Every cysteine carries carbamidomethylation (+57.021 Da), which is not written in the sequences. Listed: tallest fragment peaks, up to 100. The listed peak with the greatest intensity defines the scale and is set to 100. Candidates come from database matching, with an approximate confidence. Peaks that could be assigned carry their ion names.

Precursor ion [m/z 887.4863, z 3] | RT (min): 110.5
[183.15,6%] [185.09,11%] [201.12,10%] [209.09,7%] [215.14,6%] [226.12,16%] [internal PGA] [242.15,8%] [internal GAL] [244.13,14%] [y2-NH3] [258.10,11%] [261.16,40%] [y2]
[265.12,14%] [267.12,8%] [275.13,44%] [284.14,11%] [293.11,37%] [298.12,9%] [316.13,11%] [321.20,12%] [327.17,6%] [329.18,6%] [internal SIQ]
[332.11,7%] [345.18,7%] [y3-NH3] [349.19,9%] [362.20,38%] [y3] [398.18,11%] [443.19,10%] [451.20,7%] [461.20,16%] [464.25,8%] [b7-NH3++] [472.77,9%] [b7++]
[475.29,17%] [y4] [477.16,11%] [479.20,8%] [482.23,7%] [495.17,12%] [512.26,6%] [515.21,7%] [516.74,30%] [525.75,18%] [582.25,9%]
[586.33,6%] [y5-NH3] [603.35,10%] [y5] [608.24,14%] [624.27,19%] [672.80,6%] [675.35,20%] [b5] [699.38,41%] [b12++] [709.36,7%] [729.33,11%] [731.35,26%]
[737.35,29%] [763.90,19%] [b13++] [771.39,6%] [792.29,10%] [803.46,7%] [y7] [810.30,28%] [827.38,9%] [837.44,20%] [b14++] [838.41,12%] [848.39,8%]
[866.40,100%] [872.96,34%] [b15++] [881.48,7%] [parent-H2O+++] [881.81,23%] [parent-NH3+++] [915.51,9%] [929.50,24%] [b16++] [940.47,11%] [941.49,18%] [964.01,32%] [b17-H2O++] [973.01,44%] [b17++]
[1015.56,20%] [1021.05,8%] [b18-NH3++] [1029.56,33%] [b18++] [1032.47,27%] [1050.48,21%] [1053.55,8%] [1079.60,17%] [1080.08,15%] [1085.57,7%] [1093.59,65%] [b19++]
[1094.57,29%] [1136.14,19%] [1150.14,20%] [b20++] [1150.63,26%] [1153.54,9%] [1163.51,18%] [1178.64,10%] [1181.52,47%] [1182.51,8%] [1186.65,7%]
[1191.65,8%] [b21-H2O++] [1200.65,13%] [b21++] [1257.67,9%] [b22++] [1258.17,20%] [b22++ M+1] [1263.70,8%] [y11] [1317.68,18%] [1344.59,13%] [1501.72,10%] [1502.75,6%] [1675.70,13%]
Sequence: RLEFELRPGALDEFALSIQLTNK - confident, 99%
Modifications: none | Matched intensity: 38% | Cleavages seen: 13 of 22 | Source protein: 97 kDa heat shock protein (101745384, A0A8R2C6R9) | Location: 706-728 | Taxon: Bombyx mori | Observed mass: 2659.437 Da

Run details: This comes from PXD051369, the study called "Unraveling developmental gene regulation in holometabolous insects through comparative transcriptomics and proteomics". Source species: Bombyx mori. Experimental condition: material: whole animal; time: egg, freshly laid (white); stage: egg. The digest was prepared with trypsin. Fragment spectra were generated by HCD and measured on Orbitrap Exploris 480.